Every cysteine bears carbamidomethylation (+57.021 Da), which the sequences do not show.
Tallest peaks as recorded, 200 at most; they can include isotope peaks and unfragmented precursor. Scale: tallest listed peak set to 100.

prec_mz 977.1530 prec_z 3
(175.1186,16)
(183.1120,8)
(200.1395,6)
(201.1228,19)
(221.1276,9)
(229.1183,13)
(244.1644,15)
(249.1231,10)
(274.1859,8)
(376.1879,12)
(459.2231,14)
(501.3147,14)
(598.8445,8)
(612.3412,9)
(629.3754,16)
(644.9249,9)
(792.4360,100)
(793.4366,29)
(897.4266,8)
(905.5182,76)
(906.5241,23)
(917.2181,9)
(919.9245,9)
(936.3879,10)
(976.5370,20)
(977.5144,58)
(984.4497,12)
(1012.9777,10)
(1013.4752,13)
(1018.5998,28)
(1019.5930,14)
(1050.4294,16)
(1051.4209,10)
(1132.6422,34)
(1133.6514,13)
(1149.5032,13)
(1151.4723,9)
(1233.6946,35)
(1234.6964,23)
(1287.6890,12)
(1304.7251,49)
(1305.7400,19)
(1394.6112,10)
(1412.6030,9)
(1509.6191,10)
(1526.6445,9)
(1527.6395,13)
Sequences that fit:
  EVFTPWHSPSEDNVATNLIYQQVVR, probability 99%
Modifications: none | Molecular formula: C132H197N35O41 | Theoretical neutral mass: 2928.4406 Da | Error: -1.2 ppm | Bonds covered: 16 of 24 | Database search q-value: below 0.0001 | Neutral mass: 2928.437 Da
Peak annotations:
175.1186,y1+
201.1228,a2+
221.1276,int FT-CO
229.1183,b2+
249.1231,int FT
274.1859,y2+
376.1879,b3+
459.2231,b4-H2O+
501.3147,y4+
612.3412,y5-NH3+
629.3754,y5+
792.4360,y6+
793.4366,y6+ M+1
897.4266,b7+
905.5182,y7+
906.5241,y7+ M+1
984.4497,b8+
1012.9777,b18++
1013.4752,b18++ M+1
1018.5998,y8+
1132.6422,y9+
1133.6514,y9+ M+1
1233.6946,y10+
1234.6964,y10+ M+1
1287.6890,y11-NH3+
1304.7251,y11+
1394.6112,b12-H2O+
1412.6030,b12+
1509.6191,b13-NH3+
1526.6445,b13+
1527.6395,b13+ M+1

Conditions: In terms of species, the sample is from Homo sapiens. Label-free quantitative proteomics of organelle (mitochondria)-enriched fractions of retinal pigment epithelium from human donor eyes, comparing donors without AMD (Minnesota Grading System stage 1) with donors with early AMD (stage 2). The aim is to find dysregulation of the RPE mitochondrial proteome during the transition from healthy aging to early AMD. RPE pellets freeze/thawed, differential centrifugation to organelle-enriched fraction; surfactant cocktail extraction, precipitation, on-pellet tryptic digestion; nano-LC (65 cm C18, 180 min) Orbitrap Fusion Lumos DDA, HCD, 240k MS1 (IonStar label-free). Sample conditions: material: retinal pigment epithelium, organelle-enriched fraction; clinical group: no AMD (Minnesota Grading System stage 1). The proteins were cleaved with trypsin. The mass spectrometer was Orbitrap Fusion Lumos.